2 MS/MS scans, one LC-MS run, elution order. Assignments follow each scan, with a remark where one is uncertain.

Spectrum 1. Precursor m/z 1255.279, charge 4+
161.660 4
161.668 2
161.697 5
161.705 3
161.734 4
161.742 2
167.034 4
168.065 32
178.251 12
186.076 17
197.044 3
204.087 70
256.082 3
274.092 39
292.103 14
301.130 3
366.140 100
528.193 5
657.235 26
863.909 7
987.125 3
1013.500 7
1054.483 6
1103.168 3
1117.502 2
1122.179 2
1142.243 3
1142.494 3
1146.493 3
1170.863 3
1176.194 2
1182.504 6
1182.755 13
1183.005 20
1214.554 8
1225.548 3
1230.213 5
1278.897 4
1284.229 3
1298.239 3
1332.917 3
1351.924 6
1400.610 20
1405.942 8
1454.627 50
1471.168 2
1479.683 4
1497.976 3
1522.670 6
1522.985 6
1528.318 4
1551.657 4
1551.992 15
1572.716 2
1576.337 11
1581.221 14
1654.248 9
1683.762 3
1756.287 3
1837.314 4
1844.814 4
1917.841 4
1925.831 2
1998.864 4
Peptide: HYTN(HexNAc4Hex5Fuc1NeuAc1)SSQDVTVPC(cam)RVPPPPPC(cam)C(cam)HPR (0.90)
Formula: C204H321N45O95S3
Measured neutral mass: 5017.087 Da
Fragment matches: 366.140 is oxonium HexHexNAc, 204.087 is oxonium HexNAc, 274.092 is oxonium NeuAc-H2O, 168.065 is oxonium HexNAc-2H2O, 657.235 is oxonium HexHexNAcNeuAc, 186.076 is oxonium HexNAc-H2O, 292.103 is oxonium NeuAc, 1581.221 is Y1++, 1654.248 is Y1+Fuc++, 1214.554 is y10+, 863.909 is y14++, 1013.500 is y17++, 1054.483 is Y1+++, 528.193 is oxonium Hex2HexNAc, 1230.213 is Y4+++, 1479.683 is Y0++, 1844.814 is Y4++, 301.130 is b2+, 1103.168 is Y1+Fuc+++, 1284.229 is Y5+++, 1170.863 is Y2+Fuc+++, 1176.194 is Y3+++, 1925.831 is Y5++, 1117.502 is y9+, 1122.179 is Y2+++

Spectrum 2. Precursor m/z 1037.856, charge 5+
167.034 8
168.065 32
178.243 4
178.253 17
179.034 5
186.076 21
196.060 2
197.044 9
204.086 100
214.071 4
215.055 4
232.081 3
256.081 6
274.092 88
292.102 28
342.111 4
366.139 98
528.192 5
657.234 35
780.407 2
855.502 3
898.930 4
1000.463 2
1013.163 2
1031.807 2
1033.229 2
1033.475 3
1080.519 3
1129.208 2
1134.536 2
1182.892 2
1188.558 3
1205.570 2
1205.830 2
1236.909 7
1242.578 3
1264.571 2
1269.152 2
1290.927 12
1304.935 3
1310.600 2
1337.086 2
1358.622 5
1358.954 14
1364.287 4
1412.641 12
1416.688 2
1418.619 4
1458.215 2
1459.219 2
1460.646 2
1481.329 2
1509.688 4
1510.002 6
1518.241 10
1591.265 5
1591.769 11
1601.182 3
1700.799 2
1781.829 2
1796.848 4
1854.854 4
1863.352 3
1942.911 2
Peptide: no peptide assigned
Measured neutral mass: 5184.244 Da

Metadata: Sample: Homo sapiens. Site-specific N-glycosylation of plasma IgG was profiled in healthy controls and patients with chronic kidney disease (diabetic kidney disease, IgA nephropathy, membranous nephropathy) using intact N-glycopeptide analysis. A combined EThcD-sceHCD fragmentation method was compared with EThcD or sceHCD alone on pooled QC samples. The sample: material: blood plasma IgG; clinical group: healthy control. Digestion of the proteins employed trypsin. Fragment spectra were generated by HCD and measured on Orbitrap Fusion Lumos.